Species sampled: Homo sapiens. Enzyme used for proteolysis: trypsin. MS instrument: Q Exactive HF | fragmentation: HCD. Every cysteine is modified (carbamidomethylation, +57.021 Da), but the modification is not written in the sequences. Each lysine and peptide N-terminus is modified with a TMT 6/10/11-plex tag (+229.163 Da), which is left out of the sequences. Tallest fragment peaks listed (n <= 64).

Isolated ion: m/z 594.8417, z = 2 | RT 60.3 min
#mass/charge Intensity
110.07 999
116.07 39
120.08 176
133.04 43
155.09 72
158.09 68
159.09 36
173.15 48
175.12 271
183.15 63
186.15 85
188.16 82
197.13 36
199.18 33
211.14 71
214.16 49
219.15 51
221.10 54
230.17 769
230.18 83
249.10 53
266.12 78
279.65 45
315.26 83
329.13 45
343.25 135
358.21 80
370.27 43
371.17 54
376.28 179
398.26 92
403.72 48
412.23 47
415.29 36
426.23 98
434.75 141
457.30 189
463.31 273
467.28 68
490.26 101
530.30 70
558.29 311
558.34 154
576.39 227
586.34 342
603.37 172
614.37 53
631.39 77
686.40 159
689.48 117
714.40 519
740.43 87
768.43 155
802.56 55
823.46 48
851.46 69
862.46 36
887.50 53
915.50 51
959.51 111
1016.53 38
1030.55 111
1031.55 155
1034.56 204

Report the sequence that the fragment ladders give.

The precursor m/z of 594.8417 at charge 2+ translates to a neutral mass of 1187.669 Da.

Here is the y series, read from the C-terminus and starting from water plus a proton (19.018):
y1 175.12: +156.10 = R
y? 631.39: +456.27 = an unread stretch
y? 862.46: +231.07 = a mass that would fit A + C(+57.02)
Spacing between the final y ion and MH+: 326.22 = P with the terminal +229.16

b series, reading in from the N-terminus, initial value a proton (1.007):
b2 398.26: +397.25 = a mass that would fit A + P, after taking off the terminal +229.16
b3 558.29: +160.03 = C(+57.02)
b5 768.43: +210.14 = a mass that would fit L/I + P
b6 915.50: +147.07 = F
Remaining mass between the last b ion and MH+ - H2O: 255.17 = a mass that would fit R + V

Across the two ladders, b 398.26 to the complement of y 862.46: 71.04 = A
Across the two ladders, b 915.50 to the complement of y 175.12: 99.06 = V

That gives PAC[210.14]FVR; these steps do not settle the rest.

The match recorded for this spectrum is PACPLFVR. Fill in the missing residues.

Gap 210.14 -> PL (210.137)
Its calculated mass is 1187.669 Da, and the precursor gives 1187.669.

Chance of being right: 0.99
Peak annotations: 175.12 y1+; 631.39 y5+; 862.46 y7+; 398.26 b2+; 558.29 b3+; 768.43 b5+; 915.50 b6+; 158.09 y1-NH3+; 614.37 y5-NH3+; 370.27 a2+; 530.30 a3+; 740.43 a5+; 887.50 a6+; 329.13 ACP internal; 358.21 PLF internal; 371.17 CPL internal; 120.08 immonium F; 133.04 immonium C(cam); 230.17 tag ion